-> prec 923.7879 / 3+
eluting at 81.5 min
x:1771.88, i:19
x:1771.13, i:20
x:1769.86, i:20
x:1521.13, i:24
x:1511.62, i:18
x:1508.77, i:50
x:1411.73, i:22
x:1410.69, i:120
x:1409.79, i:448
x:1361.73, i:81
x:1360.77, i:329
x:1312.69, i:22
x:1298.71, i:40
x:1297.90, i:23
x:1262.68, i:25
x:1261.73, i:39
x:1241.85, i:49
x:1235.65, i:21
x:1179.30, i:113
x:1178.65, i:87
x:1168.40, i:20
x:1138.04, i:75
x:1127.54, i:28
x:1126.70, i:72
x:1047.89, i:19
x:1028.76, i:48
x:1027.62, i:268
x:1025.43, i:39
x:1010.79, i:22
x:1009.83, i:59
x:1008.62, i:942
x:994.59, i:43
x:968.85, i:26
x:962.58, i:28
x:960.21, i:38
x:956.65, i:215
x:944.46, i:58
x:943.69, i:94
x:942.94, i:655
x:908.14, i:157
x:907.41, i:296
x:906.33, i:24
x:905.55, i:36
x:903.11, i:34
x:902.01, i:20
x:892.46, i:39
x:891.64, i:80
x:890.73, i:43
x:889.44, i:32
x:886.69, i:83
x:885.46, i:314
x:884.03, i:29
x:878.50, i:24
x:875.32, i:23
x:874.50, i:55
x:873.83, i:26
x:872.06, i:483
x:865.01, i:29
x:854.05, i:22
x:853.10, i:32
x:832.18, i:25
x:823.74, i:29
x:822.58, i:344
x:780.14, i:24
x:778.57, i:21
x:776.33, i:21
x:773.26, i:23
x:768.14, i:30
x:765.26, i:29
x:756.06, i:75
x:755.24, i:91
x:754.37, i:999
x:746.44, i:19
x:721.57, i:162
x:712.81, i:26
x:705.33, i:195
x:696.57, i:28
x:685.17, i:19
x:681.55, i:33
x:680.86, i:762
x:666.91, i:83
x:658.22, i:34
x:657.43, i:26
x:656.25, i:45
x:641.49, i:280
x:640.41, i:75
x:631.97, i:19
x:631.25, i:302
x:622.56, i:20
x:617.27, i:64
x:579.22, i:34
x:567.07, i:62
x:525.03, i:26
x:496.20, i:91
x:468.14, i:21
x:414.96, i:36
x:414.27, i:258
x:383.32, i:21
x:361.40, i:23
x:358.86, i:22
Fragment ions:
- y4, 414.27
- y7 +PQD, 754.37
- y8 +M, 885.46
- y9 +A, 956.65
- y10 +A, 1027.62
- y11 +V, 1126.70
- y12 +D, 1241.85
- y13 +A, 1312.69
- y14 +P, 1409.79
- y14++, 705.33
- y15 +V, 1508.77
- y17++ +EE, 884.03
- b2 +[TMT6plex]-EH, 496.20
- b4 +PQ, 721.57
- b4++, 361.40
- b6 +PA, 889.44
- b10, 1261.73
- b10++, 631.25
- b11 +V, 1360.77
- b11++, 680.86
- b13++ +PA, 765.26
- b14++ +D, 822.58
- b15++ +V, 872.06
- b16++ +A, 907.41
- b17++ +A, 942.94
- b18++ +M, 1008.62
- b21++ +PQD, 1178.65
- y6-NH3, 640.41
- y10 isotope, 1028.76
- y11 isotope, 1127.54
- b11 isotope, 1361.73
- y14 isotope, 1410.69
Putative peptide: [TMT6plex]-EHPQPAGGEEVPADVAAMPQDPAAR
Reliability: 99%
Monoisotopic mass: 2768.3391 Da; Precursor mass error: +1.0 ppm; Intensity explained: 73%; Bonds covered: 14 of 24; Protein match: Tumor susceptibility protein (PAPYR_3090, A0ABQ8USY9); Taxon: Paratrimastix pyriformis; Residues the ladder does not order: E1-H2, P3-Q4, P5-A6, P19-D21, P22-R25

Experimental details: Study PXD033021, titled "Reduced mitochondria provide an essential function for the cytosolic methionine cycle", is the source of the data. The analysed material came from Paratrimastix pyriformis. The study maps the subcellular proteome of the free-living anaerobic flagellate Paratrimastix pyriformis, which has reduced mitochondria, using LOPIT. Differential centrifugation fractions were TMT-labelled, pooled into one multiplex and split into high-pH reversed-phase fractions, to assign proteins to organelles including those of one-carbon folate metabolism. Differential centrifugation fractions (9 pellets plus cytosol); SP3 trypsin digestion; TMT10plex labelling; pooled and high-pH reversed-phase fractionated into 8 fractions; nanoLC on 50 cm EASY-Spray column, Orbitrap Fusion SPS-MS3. Experimental condition: material: cells; tmt channels: differential centrifugation subcellular fractions (LOPIT). Enzymatic digestion was performed using trypsin. Data were collected with CID fragmentation on Orbitrap Fusion. MS2 resolution: low (0.5 m/z tolerance).